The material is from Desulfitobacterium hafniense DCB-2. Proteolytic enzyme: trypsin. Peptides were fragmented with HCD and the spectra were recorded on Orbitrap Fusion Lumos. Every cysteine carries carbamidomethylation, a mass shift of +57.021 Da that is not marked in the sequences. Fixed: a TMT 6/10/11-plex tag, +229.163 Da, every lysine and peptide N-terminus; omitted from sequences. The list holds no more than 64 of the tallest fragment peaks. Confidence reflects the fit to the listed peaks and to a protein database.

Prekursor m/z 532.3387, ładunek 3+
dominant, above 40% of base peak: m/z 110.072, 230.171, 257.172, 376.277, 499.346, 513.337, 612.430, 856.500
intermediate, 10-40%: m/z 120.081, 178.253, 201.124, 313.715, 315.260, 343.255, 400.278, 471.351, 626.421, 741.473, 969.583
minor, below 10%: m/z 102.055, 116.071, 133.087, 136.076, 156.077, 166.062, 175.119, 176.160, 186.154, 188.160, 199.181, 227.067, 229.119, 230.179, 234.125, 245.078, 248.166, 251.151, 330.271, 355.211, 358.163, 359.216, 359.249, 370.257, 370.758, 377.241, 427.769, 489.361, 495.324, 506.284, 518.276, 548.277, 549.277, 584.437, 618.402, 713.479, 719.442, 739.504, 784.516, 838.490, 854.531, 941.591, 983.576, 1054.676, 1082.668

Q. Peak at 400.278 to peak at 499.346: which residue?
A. Difference 99.068, in line with valine (V) (residue mass 99.068).

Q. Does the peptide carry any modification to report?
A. Reportable modification: yes; deamidation on N6.

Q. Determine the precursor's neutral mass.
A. 1593.994 Da, the result of (m/z minus 1.00728) times 3.

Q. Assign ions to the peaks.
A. immonium E 102.055; immonium H 110.072; int. N[+0.9840]L-CO 201.124; int. EN[+0.9840]-H2O 227.067; int. N[+0.9840]L 229.119; whole tag 230.171; int. EN[+0.9840] 245.078; int. LH 251.151; y2++ 257.172; y3++ 313.715; a1 315.260; b1 343.255; int. IEN[+0.9840] 358.163; y1-NH3 359.249; y4++ 370.257; y1 376.277; b2 400.278; y5++ 427.769; a3 471.351; y2-H2O 495.324; b3 499.346; y2 513.337; a4 584.437; b4 612.430; y3 626.421; a5 713.479; y4 739.504; b5 741.473; b6-H2O 838.490; y5 854.531; b6 856.500; a7 941.591; b7 969.583; y6 983.576; a8 1054.676; b8 1082.668

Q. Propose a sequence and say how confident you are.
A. IGVIEN[+0.9840]LLHK
Match confidence: 0.99
Other possibilities: none